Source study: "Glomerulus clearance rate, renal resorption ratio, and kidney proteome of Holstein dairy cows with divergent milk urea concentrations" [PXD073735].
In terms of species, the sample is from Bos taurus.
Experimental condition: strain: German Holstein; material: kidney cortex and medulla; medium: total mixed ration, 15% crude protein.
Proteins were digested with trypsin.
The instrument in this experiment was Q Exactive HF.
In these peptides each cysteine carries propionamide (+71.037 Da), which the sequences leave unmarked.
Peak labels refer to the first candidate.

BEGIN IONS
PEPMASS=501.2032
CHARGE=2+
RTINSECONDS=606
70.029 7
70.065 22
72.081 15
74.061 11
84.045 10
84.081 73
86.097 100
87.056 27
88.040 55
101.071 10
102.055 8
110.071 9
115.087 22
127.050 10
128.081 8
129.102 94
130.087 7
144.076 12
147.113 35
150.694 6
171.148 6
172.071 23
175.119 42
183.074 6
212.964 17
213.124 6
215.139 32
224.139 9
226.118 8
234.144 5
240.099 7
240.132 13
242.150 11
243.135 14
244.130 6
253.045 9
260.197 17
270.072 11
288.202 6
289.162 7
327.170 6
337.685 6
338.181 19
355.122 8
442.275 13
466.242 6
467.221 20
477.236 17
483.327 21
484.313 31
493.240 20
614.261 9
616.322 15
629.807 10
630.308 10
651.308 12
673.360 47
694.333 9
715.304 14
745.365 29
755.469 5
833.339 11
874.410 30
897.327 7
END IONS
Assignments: 175.119 is y1, 338.181 is y2, 467.221 is y3, 614.261 is y4, 715.304 is y5, 172.071 is b2, 651.308 is y5-CH4SO, 270.072 is b3-NH3, 87.056 is a1, 144.076 is a2, 74.061 is imm. T, 84.045 is imm. E-H2O, 88.040 is imm. D, 102.055 is imm. E
Sequence: NGDTM[+15.9949]EYR, 99%
Mods: oxidation on M5
Molecular formula: C39H60N12O17S
Share of listed intensity explained: 23%
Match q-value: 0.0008
Protein: Talin 1 (TLN1, A0AAA9RW41)
Organism: Bos taurus
Neutral mass: 1000.392 Da
Residues whose order the peaks leave open: N1-G2